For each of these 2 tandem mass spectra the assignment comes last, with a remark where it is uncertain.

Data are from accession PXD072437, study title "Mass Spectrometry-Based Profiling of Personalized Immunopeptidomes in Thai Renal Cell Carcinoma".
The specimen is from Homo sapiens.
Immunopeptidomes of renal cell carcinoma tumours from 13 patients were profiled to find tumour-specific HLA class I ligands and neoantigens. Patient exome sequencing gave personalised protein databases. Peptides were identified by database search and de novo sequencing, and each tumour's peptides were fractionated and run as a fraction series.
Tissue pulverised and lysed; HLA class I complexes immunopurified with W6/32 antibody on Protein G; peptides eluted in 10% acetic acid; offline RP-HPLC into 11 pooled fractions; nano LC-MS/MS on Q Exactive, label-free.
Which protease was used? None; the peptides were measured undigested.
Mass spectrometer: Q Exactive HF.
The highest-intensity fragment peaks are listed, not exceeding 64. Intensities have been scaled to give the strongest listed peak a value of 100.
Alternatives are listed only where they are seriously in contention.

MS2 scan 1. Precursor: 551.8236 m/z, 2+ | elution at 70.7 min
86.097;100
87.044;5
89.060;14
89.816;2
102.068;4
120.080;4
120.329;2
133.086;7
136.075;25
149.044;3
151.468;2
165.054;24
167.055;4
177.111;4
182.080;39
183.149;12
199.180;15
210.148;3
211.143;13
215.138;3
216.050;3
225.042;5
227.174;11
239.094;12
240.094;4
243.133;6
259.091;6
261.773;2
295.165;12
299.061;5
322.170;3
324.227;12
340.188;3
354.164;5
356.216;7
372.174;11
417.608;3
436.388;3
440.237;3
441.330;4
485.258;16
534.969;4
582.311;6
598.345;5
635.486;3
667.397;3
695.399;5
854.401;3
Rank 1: LLEELPILY
Conf.: 0.99
Next best: none found
Molecular formula: C54H87N9O15; Bond coverage: 7 of 8; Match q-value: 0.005; Neutral mass: 1101.633 Da
Peak identities: 86.097 (L/I immonium) | 182.080 (y(1)) | 136.075 (Y immonium) | 485.258 (b(4)) | 199.180 (a(2)) | 211.143 (internal-LP) | 295.165 (y(2)) | 183.149 (internal-LP-CO) | 324.227 (internal-LPI) | 227.174 (b(2)) | 372.174 (internal-LEE) | 356.216 (b(3)) | 243.133 (internal-LE) | 259.091 (internal-EE) | 695.399 (b(6)) | 598.345 (b(5)) | 354.164 (internal-LEE-H2O) | 215.138 (internal-LE-CO) | 667.397 (a(6)) | 340.188 (internal-ELP)

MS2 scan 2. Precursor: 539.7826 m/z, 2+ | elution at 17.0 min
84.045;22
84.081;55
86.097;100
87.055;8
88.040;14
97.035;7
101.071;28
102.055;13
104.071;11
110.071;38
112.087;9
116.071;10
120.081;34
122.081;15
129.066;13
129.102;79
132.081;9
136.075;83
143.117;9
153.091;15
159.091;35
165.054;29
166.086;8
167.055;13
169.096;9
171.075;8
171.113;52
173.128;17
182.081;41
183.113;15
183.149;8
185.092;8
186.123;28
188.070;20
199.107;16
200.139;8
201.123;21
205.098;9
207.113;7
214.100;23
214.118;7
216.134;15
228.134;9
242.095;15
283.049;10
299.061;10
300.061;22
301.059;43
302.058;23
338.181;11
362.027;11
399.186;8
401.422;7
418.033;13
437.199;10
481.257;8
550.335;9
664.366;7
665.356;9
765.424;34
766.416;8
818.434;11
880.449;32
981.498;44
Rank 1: PTDTNVIRY
Conf.: 0.50
Next best: PTDTNVLRY (0.50)
Leucine and isoleucine cannot be told apart here.
Neutral mass: 1077.551 Da
Peak identities, taking the likeliest candidate: 86.097 (L/I immonium) | 136.075 (Y immonium) | 171.113 (a(2)) | 981.498 (y(8)) | 182.081 (y(1)) | 765.424 (y(6)) | 880.449 (y(7)) | 199.107 (b(2)) | 88.040 (D immonium) | 338.181 (y(2)) | 550.335 (y(4)) | 112.087 (R-NH3 immonium) | 87.055 (N immonium)